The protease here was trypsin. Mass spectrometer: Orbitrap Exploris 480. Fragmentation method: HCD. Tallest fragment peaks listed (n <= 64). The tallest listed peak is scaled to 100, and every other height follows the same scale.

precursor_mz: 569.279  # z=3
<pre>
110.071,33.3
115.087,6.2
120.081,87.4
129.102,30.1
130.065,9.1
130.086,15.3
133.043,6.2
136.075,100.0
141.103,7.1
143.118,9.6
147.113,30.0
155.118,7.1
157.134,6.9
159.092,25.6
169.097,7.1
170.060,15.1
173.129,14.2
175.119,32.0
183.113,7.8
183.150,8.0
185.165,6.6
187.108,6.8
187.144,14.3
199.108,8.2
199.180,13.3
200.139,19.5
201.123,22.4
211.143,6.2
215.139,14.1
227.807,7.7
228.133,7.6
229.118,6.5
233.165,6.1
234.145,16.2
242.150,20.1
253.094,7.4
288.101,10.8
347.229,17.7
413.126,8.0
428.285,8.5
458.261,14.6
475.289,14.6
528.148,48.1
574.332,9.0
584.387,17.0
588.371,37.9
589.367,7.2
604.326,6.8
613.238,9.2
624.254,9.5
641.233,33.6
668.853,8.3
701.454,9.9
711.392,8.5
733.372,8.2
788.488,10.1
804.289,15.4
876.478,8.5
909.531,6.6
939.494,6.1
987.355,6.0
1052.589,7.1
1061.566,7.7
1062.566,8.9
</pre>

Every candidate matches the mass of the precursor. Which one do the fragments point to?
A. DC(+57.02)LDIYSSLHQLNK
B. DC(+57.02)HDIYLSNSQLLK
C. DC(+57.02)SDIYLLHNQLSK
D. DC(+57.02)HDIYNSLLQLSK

DC(+57.02)HDIYNSLLQLSK, listed as D. Compare the matched b and y ions: 1 for A, 7 for B, 4 for C and 11 for D.

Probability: 0.99
Matched peaks:
- 147.11: y1
- 234.15: y2
- 347.23: y3
- 475.29: y4
- 588.37: y5
- 701.45: y6
- 788.49: y7
- 413.13: b3
- 528.15: b4
- 641.23: b5
- 804.29: b6
- 129.10: y1-H2O
- 130.09: y1-NH3
- 458.26: y4-NH3
- 987.36: b8-H2O
- 613.24: a5
- 173.13: internal SL-CO
- 183.11: internal SL-H2O
- 201.12: internal SL
- 229.12: internal DI
- 242.15: internal LQ
- 253.09: internal HD
- 110.07: imm(H)
- 133.04: imm(C(cam))
- 136.08: imm(Y)